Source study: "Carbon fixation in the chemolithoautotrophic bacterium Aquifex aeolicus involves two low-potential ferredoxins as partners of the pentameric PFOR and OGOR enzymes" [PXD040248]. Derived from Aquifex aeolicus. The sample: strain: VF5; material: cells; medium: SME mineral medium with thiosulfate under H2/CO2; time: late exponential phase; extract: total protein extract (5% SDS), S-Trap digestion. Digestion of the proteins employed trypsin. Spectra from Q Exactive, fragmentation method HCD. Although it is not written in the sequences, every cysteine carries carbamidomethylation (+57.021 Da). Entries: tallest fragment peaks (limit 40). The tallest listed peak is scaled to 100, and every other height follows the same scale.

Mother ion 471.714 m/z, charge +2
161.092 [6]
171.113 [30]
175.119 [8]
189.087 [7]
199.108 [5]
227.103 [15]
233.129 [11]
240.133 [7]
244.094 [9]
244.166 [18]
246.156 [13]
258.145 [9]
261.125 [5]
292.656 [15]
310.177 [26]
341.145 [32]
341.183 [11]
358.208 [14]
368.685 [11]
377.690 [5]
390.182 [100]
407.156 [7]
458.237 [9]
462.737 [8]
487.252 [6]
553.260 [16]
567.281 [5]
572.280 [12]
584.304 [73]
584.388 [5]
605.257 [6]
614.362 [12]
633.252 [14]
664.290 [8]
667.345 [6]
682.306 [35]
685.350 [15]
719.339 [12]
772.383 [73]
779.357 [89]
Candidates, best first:
1. YPENEYK: near certain
Modified residues: none | Chemical formula: C43H59N9O15 | Calculated monoisotopic mass: 941.4131 Da | Intensity explained: 45% | Source protein: Octoprenyl-diphosphate synthase (ispB, O67044) | Location: 283-289 | Precursor neutral mass: 941.413 Da
Interpreted peaks: y6++ 390.18, y6 779.36, y5 682.31, internal PEN 341.15, y2 310.18, y4 553.26, b5 633.25, a2 233.13, y5-H2O 664.29, internal NEY 407.16, a5 605.26, b2 261.13
Apparently also in the isolation window: GISTPENPK [z=2] - b2 171.11, y2 244.17, b3 258.15, y3 358.21, y4 487.25, y5 584.30, y6 685.35, y7 772.38